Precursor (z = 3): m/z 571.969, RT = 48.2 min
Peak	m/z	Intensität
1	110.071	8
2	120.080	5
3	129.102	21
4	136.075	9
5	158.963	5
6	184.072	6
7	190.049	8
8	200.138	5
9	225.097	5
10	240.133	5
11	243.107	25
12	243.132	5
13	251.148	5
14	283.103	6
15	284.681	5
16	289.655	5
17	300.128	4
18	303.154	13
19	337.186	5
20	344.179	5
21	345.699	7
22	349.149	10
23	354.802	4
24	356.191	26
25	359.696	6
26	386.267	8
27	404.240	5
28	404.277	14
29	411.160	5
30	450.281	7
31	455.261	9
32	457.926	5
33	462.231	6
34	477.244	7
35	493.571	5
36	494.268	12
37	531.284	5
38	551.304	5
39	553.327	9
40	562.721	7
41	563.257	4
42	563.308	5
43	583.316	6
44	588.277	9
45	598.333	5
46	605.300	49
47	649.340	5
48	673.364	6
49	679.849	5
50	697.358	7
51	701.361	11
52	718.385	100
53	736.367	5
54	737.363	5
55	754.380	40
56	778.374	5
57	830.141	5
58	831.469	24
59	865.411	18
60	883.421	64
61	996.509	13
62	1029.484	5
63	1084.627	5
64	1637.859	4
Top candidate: KQGYQLIEGNQVLHS
How sure: 99%
PTMs: none
Calculated monoisotopic mass: 1712.8846 Da
Matched intensity: 69%
Backbone bonds with an ion: 10 of 14
Protein match: Complement C1r subcomponent (C1R, P00736)
Protein's organism: Homo sapiens
Measured neutral mass: 1712.885 Da
Order not fixed by the main ion series: K1-Y4, H14-S15
Peak identities: imm. H (110.071); b2-H2O++ (120.080); imm. Y (136.075); y2-H2O (225.097); b2-NH3 (240.133); y2 (243.107); int IE (243.132); int LH (251.148); int GNQ (300.128); b5++ (303.154); int QGY (349.149); y3 (356.191); b6++ (359.696); y4 (455.261); int GYQL (462.231); b4 (477.244); y5 (583.316); b5-NH3 (588.277); b5 (605.300); b12++ (679.849); y6 (697.358); b6-NH3 (701.361); b6 (718.385); y7-H2O (736.367); y7 (754.380); b7 (831.469); y8-H2O (865.411); y8 (883.421); y9 (996.509)

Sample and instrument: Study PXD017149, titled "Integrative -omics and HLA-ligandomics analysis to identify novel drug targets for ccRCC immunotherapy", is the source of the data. Sample species: Homo sapiens. Recorded for this sample: material: tumor tissue; clinical group: clear cell renal cell carcinoma; extract: HLA class II peptides (Tü39 and L243 immunoprecipitation). Sample preparation did not include digestion with a protease. The measurements used LTQ Orbitrap as the mass spectrometer and HCD for fragmentation.